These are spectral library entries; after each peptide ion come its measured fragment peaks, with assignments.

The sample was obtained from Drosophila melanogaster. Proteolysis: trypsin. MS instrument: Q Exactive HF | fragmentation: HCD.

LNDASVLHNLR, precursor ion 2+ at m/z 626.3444
(89.072,44%)
(110.072,12%) (imm. H)
(115.087,16%)
(129.102,11%)
(130.086,15%)
(133.043,8%)
(141.102,5%)
(147.113,27%)
(157.133,4%)
(159.077,4%) (internal-AS)
(175.119,17%) (y1)
(183.113,32%)
(198.087,11%)
(200.139,9%) (a2)
(201.123,5%)
(204.080,16%)
(211.108,19%) (b2-NH3)
(215.049,28%)
(219.935,20%)
(219.962,9%)
(228.135,32%) (b2)
(229.117,4%)
(230.077,27%) (internal-ND)
(232.075,19%)
(246.127,4%)
(252.108,7%) (internal-HN)
(256.093,8%)
(260.197,9%)
(288.203,10%) (y2)
(301.114,16%) (internal-NDA)
(326.136,8%) (b3-NH3)
(331.235,21%)
(343.161,49%) (b3)
(347.102,4%)
(369.178,14%)
(370.134,8%)
(376.233,4%) (y6(2+))
(388.147,4%) (internal-NDAS)
(402.247,31%) (y3)
(414.200,8%) (b4)
(419.749,4%) (y7(2+))
(444.318,14%)
(455.268,15%) (y8(2+))
(466.196,8%)
(469.204,5%)
(512.780,11%) (y9(2+))
(539.305,75%) (y4)
(569.803,17%) (y10(2+))
(575.286,7%)
(617.330,9%)
(652.390,100%) (y5)
(703.417,7%)
(704.419,10%)
(751.458,51%) (y6)
(759.334,4%)
(821.472,4%) (y7-NH3)
(832.451,9%)
(837.415,5%)
(838.491,94%) (y7)
(909.528,48%) (y8)
(1018.521,15%)
(1019.530,36%)
(1024.554,64%) (y9)
(1138.589,13%) (y10)
Reliability: 99%

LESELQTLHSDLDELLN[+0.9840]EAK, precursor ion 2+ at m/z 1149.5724
(200.139,5%) (y2-H2O)
(201.123,5%) (y2-NH3)
(215.138,11%) (a2)
(217.081,10%) (internal-ES)
(218.150,50%) (y2)
(219.189,38%)
(242.149,5%) (internal-LQ)
(243.134,17%) (b2)
(245.076,11%) (internal-DE)
(312.154,5%) (b3-H2O)
(329.182,40%) (y3-H2O)
(330.164,21%) (b3)
(346.125,5%) (internal-ESE)
(347.193,46%) (y3)
(358.160,9%) (internal-LDE)
(441.198,17%) (b4-H2O)
(459.208,19%) (b4)
(462.219,100%) (y4)
(544.297,9%) (a5)
(572.290,9%) (b5)
(575.304,30%) (y5)
(688.393,16%) (y6)
(741.355,5%) (b13(2+))
(783.386,11%) (b7-H2O)
(805.881,9%) (b14(2+))
(810.369,11%)
(817.431,25%) (y7)
(896.473,8%) (b8-H2O)
(920.466,8%) (y16(2+))
(923.452,17%)
(932.461,5%) (y8)
(1020.489,5%)
(1023.546,5%) (a9)
(1024.506,5%)
(1028.506,10%) (y18(2+))
(1038.472,12%)
(1045.552,16%) (y9)
(1051.534,23%) (b9)
(1138.571,9%) (b10)
(1140.567,15%) (p-H2O(2+))
(1152.556,5%)
(1160.562,11%) (y10)
(1247.601,39%) (y11)
(1253.606,16%) (b11)
(1254.583,5%)
(1366.656,15%) (y12-H2O)
(1384.659,57%) (y12)
(1481.698,21%) (b13)
(1497.760,22%) (y13)
(1498.723,11%)
(1598.789,22%) (y14)
(1610.752,23%) (b14)
(1611.780,15%)
(1695.860,8%)
(1697.177,7%)
(1697.777,14%)
(1709.813,12%) (y15-NH3)
(1723.829,27%) (b15)
(1819.889,5%) (b16-NH3)
(1836.931,22%) (b16)
(1838.886,9%)
(1951.942,16%) (b17)
(1952.914,15%)
(2080.990,10%) (b18)
Reliability: 99%

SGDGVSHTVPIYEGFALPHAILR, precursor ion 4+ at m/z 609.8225
(175.119,10%) (y1)
(177.102,5%) (internal-GF-CO)
(183.149,27%) (internal-PI-CO)
(201.124,2%) (internal-TV)
(205.097,3%) (internal-GF)
(211.144,8%) (internal-PI)
(224.104,6%)
(225.099,3%) (internal-SH)
(229.118,2%)
(235.118,7%) (internal-PH)
(249.159,2%)
(265.118,11%) (internal-YE-CO)
(276.135,13%) (internal-GFA)
(288.204,3%) (y2)
(293.113,11%) (internal-YE)
(299.065,2%)
(305.195,9%) (y5(2+))
(350.135,3%) (internal-YEG)
(353.720,15%) (y6(2+))
(355.071,20%)
(374.207,5%) (internal-PIY)
(381.215,3%)
(387.165,5%)
(397.691,3%)
(398.166,3%) (b5-H2O)
(401.287,2%) (y3)
(406.699,8%)
(410.682,8%)
(419.687,3%)
(460.219,3%) (b10-H2O(2+))
(472.324,10%) (y4)
(539.943,3%)
(547.829,6%) (y10(2+))
(612.347,2%) (y11(2+))
(642.385,2%)
(684.471,2%)
(693.875,3%) (y12(2+))
(694.386,3%)
(706.296,3%)
(706.437,100%) (y6)
(712.367,3%)
(723.303,8%) (b8-H2O)
(741.318,8%) (b8)
(760.891,3%)
(796.374,3%)
(809.416,8%)
(809.913,9%)
(810.454,6%)
(813.517,5%)
(819.517,13%) (y7)
(822.379,15%) (b9-H2O)
(840.383,17%) (b9)
(874.421,3%)
(890.564,16%) (y8)
(976.580,9%)
(1037.628,2%) (y9)
(1050.521,8%) (b11)
(1063.609,8%)
(1094.649,12%) (y10)
(1223.667,6%)
(1386.744,3%) (y12)
(1704.247,5%)
(1705.322,5%)
(1705.973,3%)
Reliability: 99%